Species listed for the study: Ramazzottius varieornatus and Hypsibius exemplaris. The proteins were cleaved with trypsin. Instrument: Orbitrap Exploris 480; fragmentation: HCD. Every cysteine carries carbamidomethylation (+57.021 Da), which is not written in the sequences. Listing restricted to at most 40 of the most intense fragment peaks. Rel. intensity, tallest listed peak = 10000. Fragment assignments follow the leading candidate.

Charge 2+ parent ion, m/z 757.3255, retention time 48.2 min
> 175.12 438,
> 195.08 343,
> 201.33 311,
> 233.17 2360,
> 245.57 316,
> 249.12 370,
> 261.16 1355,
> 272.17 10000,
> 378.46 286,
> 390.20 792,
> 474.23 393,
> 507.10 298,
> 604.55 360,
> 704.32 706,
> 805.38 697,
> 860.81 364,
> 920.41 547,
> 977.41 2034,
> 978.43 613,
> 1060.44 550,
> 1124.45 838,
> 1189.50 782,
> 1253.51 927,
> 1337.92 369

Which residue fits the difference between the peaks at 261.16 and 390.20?
The observed gap, 129.04, agrees with the residue mass of glutamate (E), 129.04.

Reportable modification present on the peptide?
Yes, record oxidation on M4.

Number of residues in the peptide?
Length: 13 residues.

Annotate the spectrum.
272.17 is y2, 233.17 is a2, 977.41 is y9, 261.16 is b2, 1253.51 is y11, 1124.45 is y10, 390.20 is b3, 1189.50 is y11-64, 704.32 is y6, 805.38 is y7, 920.41 is y8, 175.12 is y1, 474.23 is y4

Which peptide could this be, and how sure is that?
IFEM[+15.9949]GDTTESDPR
Chance of being right: 0.99

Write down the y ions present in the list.
y1, y2, y4, y6, y7, y8, y9, y10 and y11.

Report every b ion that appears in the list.
b2 and b3.

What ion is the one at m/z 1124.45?
m/z 1124.45 is identified as y10, representing the last 10 residues (MGDTTESDPR), charge 1+.